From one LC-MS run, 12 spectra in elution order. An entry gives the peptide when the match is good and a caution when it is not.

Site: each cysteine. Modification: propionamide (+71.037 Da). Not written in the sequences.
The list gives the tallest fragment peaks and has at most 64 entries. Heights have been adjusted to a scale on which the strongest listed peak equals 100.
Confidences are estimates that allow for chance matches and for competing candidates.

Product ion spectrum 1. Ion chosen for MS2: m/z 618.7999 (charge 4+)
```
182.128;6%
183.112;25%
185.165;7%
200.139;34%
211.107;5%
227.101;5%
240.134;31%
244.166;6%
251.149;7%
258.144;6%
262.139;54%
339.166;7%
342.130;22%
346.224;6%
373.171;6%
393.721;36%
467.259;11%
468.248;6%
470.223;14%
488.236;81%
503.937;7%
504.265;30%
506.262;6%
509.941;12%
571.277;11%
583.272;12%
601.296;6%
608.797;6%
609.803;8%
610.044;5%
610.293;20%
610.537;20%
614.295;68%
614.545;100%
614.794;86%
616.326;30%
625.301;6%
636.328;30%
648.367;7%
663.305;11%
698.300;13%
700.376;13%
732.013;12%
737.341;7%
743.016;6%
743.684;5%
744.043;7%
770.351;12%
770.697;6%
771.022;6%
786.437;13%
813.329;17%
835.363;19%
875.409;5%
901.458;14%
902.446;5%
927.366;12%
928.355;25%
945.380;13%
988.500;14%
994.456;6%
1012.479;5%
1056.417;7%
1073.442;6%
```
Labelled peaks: 614.545: p-NH3++++; 614.794: p-NH3++++ M+1; 488.236: y4; 614.295: p-H2O++++; 262.139: y2; 393.721: y7++; 200.139: a2; 240.134: int EK-H2O; 616.326: y5; 636.328: y11++; 928.355: b8-NH3; 342.130: int PED; 835.363: b14-NH3++; 813.329: b7-NH3; 470.223: y4-H2O; 901.458: y8; 786.437: y7; 698.300: b6-NH3; 945.380: b8; 700.376: y12++; 927.366: b8-H2O; 583.272: b5-NH3; 509.941: y13+++; 663.305: y17+++; 467.259: y12+++; 571.277: y10-NH3++; 1056.417: b9-NH3; 339.166: b3-H2O; 994.456: y17++; 1073.442: b9; 258.144: int EK; 468.248: b4-NH3; 506.262: y9-H2O++; 373.171: y3-H2O; 227.101: int PE; 1012.479: y9-NH3; 211.107: b2-NH3
Proposed peptides:
#1 QVEKN[Deamidated]DDDQKIEQDGIKPEDK (prob. 0.90)
Explained intensity: 77%
Residues the ladder does not order: Q1-K4, N5-D8, I11-Q13, G15-I16, P18-E19, D20-K21

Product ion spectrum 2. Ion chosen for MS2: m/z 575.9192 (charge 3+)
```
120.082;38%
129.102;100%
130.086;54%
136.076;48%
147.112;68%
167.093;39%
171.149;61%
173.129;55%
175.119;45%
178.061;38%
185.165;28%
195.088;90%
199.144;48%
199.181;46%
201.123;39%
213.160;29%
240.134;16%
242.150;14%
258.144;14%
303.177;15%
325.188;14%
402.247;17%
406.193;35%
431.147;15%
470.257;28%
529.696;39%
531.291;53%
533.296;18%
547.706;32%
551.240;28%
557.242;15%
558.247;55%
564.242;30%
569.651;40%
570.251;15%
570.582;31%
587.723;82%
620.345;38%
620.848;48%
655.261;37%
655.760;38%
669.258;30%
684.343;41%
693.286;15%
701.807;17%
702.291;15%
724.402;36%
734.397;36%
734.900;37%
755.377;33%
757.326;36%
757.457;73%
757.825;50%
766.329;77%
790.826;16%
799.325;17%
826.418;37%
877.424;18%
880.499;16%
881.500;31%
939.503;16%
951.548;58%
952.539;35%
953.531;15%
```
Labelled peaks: -
Proposed peptides: none found

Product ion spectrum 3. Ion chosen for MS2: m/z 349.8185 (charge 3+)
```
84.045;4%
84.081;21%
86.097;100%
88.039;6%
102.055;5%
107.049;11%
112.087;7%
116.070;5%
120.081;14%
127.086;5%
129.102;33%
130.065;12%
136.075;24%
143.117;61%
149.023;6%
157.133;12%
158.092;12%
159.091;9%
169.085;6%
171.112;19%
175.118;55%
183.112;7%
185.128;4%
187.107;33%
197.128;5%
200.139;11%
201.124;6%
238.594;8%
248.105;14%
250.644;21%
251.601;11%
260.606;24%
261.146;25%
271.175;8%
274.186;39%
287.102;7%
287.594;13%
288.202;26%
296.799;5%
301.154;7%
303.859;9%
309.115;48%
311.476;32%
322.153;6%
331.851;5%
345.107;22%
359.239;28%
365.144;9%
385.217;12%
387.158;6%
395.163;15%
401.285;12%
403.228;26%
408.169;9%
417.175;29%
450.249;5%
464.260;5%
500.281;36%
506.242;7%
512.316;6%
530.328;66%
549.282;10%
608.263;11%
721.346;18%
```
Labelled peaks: 86.097: immonium L/I; 175.118: y1; 187.107: a2; 311.476: y8+++; 417.175: y7++; 359.239: y3; 288.202: y2; 136.075: immonium Y; 158.092: y1-NH3; 408.169: y7-H2O++; 271.175: y2-NH3; 112.087: immonium R-NH3; 88.039: a1
Proposed peptides:
#1 DVYTGDALR with a calcium ion in place of two protons (+37.947 Da); the site is not settled (prob. 0.90)

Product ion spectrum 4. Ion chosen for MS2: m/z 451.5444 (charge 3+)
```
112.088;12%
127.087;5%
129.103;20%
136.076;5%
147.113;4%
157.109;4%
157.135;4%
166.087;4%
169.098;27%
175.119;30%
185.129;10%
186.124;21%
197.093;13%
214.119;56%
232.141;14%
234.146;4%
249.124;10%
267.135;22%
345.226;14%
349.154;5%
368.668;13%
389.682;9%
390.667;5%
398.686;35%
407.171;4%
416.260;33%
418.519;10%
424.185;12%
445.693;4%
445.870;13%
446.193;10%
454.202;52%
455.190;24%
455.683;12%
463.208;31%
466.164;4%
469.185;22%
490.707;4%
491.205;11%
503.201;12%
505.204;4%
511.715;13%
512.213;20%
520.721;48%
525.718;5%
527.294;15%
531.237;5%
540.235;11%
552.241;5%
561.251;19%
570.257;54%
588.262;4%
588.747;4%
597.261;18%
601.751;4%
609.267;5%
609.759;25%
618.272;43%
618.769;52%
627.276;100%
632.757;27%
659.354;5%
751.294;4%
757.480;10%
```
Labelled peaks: 627.276: y12++; 214.119: b2; 570.257: y11++; 618.769: y12-NH3++; 454.202: y9-H2O++; 520.721: y10++; 618.272: y12-H2O++; 416.260: y4; 463.208: y9++; 175.119: y1; 186.124: a2; 512.213: y10-NH3++; 561.251: y11-H2O++; 527.294: y5-H2O; 345.226: y3; 232.141: y2; 511.715: y10-H2O++; 197.093: b2-NH3; 445.870: p-NH3+++; 112.088: immonium R-NH3; 185.129: int AL; 418.519: y12+++; 659.354: y7; 157.109: y1-H2O; 751.294: b7; 157.135: int AL-CO
Proposed peptides:
#1 VNVDEVGGEALGR with a potassium ion in place of a proton (+37.956 Da) (unlocalised) (prob. 0.90)

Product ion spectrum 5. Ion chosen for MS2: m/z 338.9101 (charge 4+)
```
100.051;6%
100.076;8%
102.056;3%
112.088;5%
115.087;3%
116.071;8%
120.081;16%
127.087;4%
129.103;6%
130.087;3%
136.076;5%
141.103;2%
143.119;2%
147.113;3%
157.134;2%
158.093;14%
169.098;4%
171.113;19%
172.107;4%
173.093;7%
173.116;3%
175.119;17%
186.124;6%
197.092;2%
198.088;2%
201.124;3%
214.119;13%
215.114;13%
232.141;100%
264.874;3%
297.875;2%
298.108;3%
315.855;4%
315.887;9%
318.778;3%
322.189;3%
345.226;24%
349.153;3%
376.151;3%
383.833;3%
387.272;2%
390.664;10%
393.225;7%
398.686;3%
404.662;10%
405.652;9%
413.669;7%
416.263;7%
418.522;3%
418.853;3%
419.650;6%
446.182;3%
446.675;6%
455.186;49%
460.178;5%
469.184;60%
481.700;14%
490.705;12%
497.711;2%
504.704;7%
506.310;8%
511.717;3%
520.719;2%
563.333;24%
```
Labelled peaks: -
Proposed peptides: unidentified

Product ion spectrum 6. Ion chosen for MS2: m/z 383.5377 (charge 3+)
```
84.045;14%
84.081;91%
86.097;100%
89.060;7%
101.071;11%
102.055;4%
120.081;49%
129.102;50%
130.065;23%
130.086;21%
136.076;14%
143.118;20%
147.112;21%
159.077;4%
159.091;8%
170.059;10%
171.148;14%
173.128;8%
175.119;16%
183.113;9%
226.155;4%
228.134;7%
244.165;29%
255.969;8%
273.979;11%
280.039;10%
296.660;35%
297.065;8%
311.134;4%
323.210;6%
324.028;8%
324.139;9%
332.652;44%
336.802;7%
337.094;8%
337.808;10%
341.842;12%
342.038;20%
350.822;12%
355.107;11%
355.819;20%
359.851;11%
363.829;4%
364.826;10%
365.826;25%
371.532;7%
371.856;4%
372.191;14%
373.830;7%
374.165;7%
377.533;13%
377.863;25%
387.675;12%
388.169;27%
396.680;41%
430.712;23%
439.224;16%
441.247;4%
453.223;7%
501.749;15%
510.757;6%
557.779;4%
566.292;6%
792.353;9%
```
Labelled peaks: 86.097: immonium L/I; 84.081: immonium K-NH3; 129.102: y1-H2O; 244.165: y2; 377.863: p-NH3+++; 147.112: y1; 130.086: y1-NH3; 84.045: immonium Q-NH3; 377.533: p-H2O+++; 101.071: a1; 792.353: b7; 228.134: b2; 323.210: b3-H2O; 226.155: y2-H2O; 311.134: y5-NH3++
Proposed peptides:
#1 QVLLGDQIPK plus a calcium ion in place of two protons (+37.947 Da), site not determined (prob. 0.40)
#2 something else (prob. 0.60)

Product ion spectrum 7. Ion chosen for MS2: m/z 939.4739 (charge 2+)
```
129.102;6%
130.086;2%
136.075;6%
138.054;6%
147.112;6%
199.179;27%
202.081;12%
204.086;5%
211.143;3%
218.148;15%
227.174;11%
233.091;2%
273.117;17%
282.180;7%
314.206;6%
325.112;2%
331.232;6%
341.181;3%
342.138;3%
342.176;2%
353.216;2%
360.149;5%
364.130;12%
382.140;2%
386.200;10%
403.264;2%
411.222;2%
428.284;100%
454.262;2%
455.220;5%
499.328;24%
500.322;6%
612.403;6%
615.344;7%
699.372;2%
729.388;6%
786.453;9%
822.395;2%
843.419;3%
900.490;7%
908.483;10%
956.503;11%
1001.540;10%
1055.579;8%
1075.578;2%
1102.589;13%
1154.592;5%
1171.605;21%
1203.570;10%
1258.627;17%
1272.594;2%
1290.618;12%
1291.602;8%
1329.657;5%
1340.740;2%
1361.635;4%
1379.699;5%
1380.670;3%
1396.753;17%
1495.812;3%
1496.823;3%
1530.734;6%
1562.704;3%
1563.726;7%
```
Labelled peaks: 1396.753: y13; 364.130: b3-H2O; 956.503: y8; 1055.579: y9; 615.344: y5; 729.388: y6; 129.102: y1-H2O; 147.112: y1; 136.075: immonium Y; 843.419: y7; 1496.823: y14 M+1; 1495.812: y14; 403.264: y3; 382.140: b3; 233.091: b2-H2O; 130.086: y1-NH3
Proposed peptides:
#1 YSMVGGNLVINNPDKQK isolated at M+1 (prob. 0.50)
#2 YSMVGGN[Deamidated]LVINNPDKQK (prob. 0.20)
#3 something else (prob. 0.30)
Either deamidation, or the instrument picked a heavier isotope.

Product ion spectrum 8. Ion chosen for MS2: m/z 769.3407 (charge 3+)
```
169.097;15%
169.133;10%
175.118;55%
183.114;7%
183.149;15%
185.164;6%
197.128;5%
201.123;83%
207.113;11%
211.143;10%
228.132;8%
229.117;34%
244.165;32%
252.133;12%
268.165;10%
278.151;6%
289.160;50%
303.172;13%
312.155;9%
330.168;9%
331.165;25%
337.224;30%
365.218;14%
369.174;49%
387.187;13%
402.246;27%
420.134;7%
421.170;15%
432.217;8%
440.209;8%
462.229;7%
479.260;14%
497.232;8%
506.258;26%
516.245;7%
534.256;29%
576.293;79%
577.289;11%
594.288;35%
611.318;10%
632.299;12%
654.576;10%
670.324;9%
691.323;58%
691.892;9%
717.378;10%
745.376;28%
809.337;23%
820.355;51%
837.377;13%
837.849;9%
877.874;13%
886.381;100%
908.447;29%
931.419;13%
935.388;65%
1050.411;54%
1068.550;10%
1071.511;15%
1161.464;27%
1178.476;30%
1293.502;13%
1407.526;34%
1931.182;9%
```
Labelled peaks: 886.381: y15++; 201.123: a2; 576.293: y4; 935.388: y7; 691.323: y5; 175.118: y1; 1050.411: y8; 820.355: y6; 289.160: y2; 369.174: b4-H2O; 594.288: int PGPLND; 1407.526: y11; 229.117: b2; 1178.476: y9; 534.256: b5; 1161.464: y9-NH3; 402.246: y3; 506.258: a5; 809.337: y13++; 183.149: int PL-CO; 479.260: int PGPLN; 365.218: int PGPL; 877.874: y15-NH3++; 387.187: b4; 1293.502: y10; 252.133: int PGP; 211.143: int PL; 268.165: int GPL; 330.168: b3; 312.155: b3-H2O; 670.324: b7-H2O; 837.849: y14++; 228.132: int LN; 516.245: b5-H2O
Proposed peptides:
#1 DLTGFPGPLNDQDN[Deamidated]EDCINR isolated at M+1 (prob. 0.90)
Explained intensity: 73%
Residues the ladder does not order: D1-L2, P8-L9

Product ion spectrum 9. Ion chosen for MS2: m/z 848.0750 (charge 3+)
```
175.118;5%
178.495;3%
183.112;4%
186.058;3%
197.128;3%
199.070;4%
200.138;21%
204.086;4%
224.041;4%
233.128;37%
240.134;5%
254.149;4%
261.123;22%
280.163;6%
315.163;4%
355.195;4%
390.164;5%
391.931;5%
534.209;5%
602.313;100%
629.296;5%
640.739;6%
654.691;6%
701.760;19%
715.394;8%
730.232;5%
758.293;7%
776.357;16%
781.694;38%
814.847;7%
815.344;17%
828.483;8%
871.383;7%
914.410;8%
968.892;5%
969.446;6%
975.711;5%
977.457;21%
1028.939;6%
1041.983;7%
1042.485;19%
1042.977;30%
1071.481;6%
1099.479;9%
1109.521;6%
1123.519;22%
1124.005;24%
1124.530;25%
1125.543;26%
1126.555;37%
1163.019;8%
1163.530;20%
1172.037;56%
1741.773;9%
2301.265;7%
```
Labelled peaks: 602.313: y6; 1172.037: y21++; 781.694: y21+++; 1123.519: y20++; 977.457: y18++; 200.138: b2; 1163.530: y21-NH3++; 828.483: y8; 1163.019: y21-H2O++; 914.410: b16++; 715.394: y7; 1041.983: y19++; 280.163: b3-NH3; 390.164: int PYE; 240.134: int PAA; 629.296: b6-NH3; 183.112: b2-NH3
Proposed peptides:
#1 AKPYEGSILEADCDILIPAASEK with a calcium ion in place of two protons (+37.947 Da) (unlocalised) (prob. 0.40)
#2 something else (prob. 0.60)

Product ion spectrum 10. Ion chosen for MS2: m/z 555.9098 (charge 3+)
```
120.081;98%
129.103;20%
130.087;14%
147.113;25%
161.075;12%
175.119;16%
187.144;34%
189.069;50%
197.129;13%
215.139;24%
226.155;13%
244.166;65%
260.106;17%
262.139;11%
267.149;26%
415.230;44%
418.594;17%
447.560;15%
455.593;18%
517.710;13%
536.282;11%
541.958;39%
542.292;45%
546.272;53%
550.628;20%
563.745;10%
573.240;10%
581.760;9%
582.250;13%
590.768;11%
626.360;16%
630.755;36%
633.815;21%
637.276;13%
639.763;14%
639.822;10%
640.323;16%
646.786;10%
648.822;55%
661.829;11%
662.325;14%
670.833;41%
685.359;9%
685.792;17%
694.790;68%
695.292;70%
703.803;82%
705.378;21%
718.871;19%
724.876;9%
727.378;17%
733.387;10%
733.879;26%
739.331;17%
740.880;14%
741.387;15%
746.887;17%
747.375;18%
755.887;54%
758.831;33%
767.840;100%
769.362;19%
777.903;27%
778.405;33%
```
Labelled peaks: 767.840: y14++; 120.081: immonium F; 703.803: y12++; 695.292: y12-NH3++; 189.069: b2; 758.831: y14-H2O++; 147.113: y1; 129.103: y1-H2O; 739.331: y13++; 260.106: b3; 130.087: y1-NH3; 582.250: y10-NH3++; 161.075: a2; 590.768: y10++; 262.139: y2; 573.240: b6; 581.760: y10-H2O++; 685.359: y5
Proposed peptides:
#1 MGAPESGLAEYLFDK and a calcium ion in place of two protons (+37.947 Da), position not fixed by the fragments (prob. 0.90)

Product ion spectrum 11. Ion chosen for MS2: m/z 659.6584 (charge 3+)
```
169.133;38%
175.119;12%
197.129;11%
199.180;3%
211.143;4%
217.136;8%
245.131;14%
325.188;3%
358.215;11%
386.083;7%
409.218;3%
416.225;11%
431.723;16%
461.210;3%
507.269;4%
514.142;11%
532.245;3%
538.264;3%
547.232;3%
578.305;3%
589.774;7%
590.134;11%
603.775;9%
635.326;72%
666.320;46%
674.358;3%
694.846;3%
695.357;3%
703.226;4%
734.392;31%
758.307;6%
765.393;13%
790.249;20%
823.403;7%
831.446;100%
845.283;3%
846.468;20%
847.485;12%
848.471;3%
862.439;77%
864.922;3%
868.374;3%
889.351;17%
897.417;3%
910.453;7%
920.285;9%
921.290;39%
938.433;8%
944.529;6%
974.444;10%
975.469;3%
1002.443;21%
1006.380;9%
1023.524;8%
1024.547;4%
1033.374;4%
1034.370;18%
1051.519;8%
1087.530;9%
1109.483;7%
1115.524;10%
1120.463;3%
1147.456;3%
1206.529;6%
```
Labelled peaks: 862.439: y8; 666.320: y6; 1002.443: b8; 889.351: b7; 431.723: y8++; 765.393: y7; 175.119: y1; 358.215: int MIL; 1115.524: b9; 974.444: a8; 1087.530: a9; 1051.519: b9-CH4SO; 938.433: b8-CH4SO; 823.403: y14++; 758.307: b6; 409.218: y3; 538.264: y4; 325.188: int PVGA
Proposed peptides:
#1 LAM[Oxidation]QEFMILPVGAESFR with a sodium ion in place of a proton (+21.982 Da); the site is not settled (prob. 0.85)
#2 something else (prob. 0.15)

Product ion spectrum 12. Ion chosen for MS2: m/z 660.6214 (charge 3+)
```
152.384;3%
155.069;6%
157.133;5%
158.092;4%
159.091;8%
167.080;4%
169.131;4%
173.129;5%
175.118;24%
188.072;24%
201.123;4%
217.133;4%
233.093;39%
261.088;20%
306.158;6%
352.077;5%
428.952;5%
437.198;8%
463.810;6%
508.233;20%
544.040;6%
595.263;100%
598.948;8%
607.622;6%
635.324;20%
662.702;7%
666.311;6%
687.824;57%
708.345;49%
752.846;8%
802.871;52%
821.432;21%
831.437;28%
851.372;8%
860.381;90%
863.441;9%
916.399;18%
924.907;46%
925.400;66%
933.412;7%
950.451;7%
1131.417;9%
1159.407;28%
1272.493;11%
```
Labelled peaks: 595.263: y5; 860.381: y15++; 687.824: y12++; 802.871: y14++; 708.345: y6; 924.907: y16++; 233.093: a2; 1159.407: b10; 175.118: y1; 821.432: y7; 261.088: b2; 508.233: y4; 916.399: y16-NH3++; 1272.493: b11; 1131.417: a10; 437.198: y3; 851.372: y15-H2O++; 306.158: y2; 201.123: int LS; 158.092: y1-NH3
Proposed peptides:
#1 MEDTEPFSAELLSAMMR plus a sodium ion in place of a proton (+21.982 Da), site not determined (prob. 0.90)

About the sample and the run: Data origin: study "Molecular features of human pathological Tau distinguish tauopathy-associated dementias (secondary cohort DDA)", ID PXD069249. Sample organism: Homo sapiens. Brain homogenised, sarkosyl-insoluble fraction isolated, FASP digestion with trypsin, C18 desalting; nanoLC (120 min gradient, C18) on Q Exactive, label-free DDA with HCD. The sample: material: brain tissue, Brodmann area 39; extract: sarkosyl-insoluble fraction; clinical group: Pick's disease. Peptides were generated by digestion with trypsin. Measured on Q Exactive HF (HCD).